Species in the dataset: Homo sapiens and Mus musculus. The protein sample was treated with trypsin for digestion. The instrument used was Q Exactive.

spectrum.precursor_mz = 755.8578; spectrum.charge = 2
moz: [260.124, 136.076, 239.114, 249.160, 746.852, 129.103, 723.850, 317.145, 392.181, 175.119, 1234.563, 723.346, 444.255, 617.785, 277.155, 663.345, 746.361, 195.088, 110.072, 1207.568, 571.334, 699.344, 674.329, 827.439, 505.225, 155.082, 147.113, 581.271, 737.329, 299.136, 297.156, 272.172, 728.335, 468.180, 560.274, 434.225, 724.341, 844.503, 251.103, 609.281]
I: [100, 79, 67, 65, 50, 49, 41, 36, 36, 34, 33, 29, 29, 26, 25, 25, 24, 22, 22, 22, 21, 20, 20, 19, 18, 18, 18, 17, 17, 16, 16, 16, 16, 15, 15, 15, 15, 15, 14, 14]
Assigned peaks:
147.113,y(1) +K
434.225,y(4) +GTE
699.344,y(6) +QH
827.439,y(7) +K
560.274,y(9)++ +YE
1234.563,y(10) +D
617.785,y(10)++
674.329,y(11)++ +L
277.155,b(2) +YL
392.181,b(3) +D
129.103,y(1)-H2O
609.281,b(10)-H2O++
249.160,a(2)
746.852,prec-H2O++
110.072,imm H
136.076,imm Y
Possible identities:
* YLDYEKQHGTEK, probability 90%
Modified residues: none
Formula: C67H99N17O23
Monoisotopic mass: 1509.7100 Da
Error: -5.9 ppm
Bonds covered: 7 of 11
Residues the ladder does not order: Y4-E5, Q7-H8, G9-E11